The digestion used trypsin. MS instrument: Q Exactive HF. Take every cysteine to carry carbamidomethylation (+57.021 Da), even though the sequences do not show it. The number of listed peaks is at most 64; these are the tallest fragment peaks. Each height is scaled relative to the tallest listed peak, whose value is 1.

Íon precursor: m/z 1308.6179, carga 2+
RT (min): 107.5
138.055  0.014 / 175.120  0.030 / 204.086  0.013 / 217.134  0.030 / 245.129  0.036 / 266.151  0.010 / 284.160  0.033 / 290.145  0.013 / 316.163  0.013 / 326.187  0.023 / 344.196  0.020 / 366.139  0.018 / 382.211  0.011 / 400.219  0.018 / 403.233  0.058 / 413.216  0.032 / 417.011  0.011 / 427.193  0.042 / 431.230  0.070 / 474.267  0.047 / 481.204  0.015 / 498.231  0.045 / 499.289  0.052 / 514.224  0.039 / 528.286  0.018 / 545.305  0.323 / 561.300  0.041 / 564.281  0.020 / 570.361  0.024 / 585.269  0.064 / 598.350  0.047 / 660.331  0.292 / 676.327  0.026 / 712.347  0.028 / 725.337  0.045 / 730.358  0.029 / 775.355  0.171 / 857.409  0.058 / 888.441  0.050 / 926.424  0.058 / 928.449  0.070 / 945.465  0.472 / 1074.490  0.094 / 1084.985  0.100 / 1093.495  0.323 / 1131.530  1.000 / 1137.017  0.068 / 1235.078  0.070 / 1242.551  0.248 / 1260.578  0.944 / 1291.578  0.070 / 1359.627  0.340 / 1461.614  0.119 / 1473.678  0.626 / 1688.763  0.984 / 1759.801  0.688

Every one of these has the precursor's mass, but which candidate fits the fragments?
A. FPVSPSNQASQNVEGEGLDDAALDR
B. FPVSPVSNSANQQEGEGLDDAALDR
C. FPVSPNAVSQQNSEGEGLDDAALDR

FPVSPSNQASQNVEGEGLDDAALDR, candidate A. Matched b and y ions: 25 for A, 19 for B and 19 for C.

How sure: 99%
Identified fragments:
m/z 1131.530: y11
m/z 1688.763: y16
m/z 1260.578: y12
m/z 1759.801: y17
m/z 1473.678: y14
m/z 945.465: y9
m/z 1359.627: y13
m/z 545.305: y5
m/z 1093.495: y21^2+
m/z 660.331: y6
m/z 1242.551: y12-18
m/z 775.355: y7
m/z 1084.985: y21-17^2+
m/z 1074.490: y10
m/z 928.449: b9
m/z 1235.078: y24^2+
m/z 431.230: b4
m/z 1137.017: y22^2+
m/z 403.233: y3
m/z 857.409: b8
m/z 888.441: y8
m/z 474.267: y4
m/z 498.231: int. PSNQA
m/z 427.193: int. PSNQ
m/z 245.129: b2
m/z 284.160: int. PVS
m/z 413.216: b4-18
m/z 175.120: y1
m/z 217.134: a2
m/z 326.187: b3-18
m/z 344.196: b3
m/z 528.286: b5
m/z 290.145: y2
m/z 266.151: int. PVS-18